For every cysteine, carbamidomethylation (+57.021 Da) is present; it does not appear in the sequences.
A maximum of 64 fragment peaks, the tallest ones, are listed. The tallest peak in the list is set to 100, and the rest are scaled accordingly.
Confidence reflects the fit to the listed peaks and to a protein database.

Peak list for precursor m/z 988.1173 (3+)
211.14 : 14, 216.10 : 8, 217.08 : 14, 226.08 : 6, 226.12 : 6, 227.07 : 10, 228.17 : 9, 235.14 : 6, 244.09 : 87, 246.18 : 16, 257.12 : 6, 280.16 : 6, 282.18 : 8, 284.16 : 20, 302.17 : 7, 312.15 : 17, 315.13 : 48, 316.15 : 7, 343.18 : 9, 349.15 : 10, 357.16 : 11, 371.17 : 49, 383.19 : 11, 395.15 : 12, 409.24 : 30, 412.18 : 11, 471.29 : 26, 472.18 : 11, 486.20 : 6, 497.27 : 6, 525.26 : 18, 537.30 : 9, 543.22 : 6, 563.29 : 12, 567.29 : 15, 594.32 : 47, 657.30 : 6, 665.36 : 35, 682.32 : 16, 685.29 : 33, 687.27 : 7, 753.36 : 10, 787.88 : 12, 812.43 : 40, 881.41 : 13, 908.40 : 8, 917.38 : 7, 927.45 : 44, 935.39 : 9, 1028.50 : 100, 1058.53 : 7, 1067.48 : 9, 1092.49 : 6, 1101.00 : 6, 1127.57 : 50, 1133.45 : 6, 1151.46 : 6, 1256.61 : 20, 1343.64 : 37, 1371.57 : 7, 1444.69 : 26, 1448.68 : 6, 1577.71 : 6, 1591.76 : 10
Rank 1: DQAPICPVDASGCFTSEVTDFAGQYVK
Chance of being right: 99%
Mods: only the fixed ones
Molecular formula: C128H192N32O45S2
Calculated mass: 2961.3161 Da
Explained intensity: 83%
Bond coverage: 20 of 26
Protein: Isoleucine--tRNA ligase, cytoplasmic (IARS1, A0A671U5C9)
Species: Sparus aurata
Observed mass: 2961.330 Da
Order taken from the database: D1-Q2, P7-V8, D9-A10, S11-C13, V26-K27
Fragment assignments: y2 = 246.18, y3 = 409.24, y4 = 537.30, y5 = 594.32, y6 = 665.36, y7 = 812.43, y8 = 927.45, y9 = 1028.50, y10 = 1127.57, y11 = 1256.61, y12 = 1343.64, y13 = 1444.69, y14 = 1591.76, b2 = 244.09, b3 = 315.13, b4 = 412.18, b5 = 525.26, b6 = 685.29, b8 = 881.41, b10 = 1067.48, b13 = 1371.57, y2-H2O = 228.17, b2-H2O = 226.08, b2-NH3 = 227.07, b4-NH3 = 395.15, a2 = 216.10, a5 = 497.27, a6 = 657.30, int(PI) = 211.14, int(SE) = 217.08, int(AGQ) = 257.12, int(API) = 282.18, int(PVD) = 312.15, int(SEV) = 316.15, int(GQY) = 349.15, int(CPV) = 357.16, int(PIC) = 371.17, int(PVDA) = 383.19, int(CPVD) = 472.18, int(PICPV) = 567.29, int(PICPVD) = 682.32

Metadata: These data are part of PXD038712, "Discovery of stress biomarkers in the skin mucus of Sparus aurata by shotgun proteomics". The biological source of the sample is Sparus aurata. The protease used was trypsin. The instrument used was Q Exactive.